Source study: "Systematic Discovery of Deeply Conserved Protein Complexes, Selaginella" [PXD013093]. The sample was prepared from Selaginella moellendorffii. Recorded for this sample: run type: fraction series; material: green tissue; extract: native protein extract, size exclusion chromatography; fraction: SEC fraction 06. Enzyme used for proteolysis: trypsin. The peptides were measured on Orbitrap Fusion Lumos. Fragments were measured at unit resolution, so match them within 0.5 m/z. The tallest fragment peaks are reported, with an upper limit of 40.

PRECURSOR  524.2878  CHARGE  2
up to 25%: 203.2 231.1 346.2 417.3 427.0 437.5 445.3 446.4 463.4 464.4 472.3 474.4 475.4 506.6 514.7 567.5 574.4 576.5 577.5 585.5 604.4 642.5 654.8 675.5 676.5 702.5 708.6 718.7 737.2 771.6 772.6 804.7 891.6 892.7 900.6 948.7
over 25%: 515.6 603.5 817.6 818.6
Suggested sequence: VGSEVLGTASK (prob. 0.99)
PTMs: none; Formula: C44H78N12O17; Error: +0.2 ppm; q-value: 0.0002; Order not shown by the fragments: T8-K11
Fragment annotation:
437.5  y9-18^2+
445.3  y5-18
463.4  y5
464.4  y5 iso1
472.3  b5
515.6  parent-18^2+
567.5  b6-18
576.5  y6
577.5  y6 iso1
585.5  b6
642.5  b7
675.5  y7
676.5  y7 iso1
804.7  y8
891.6  y9
892.7  y9 iso1
948.7  y10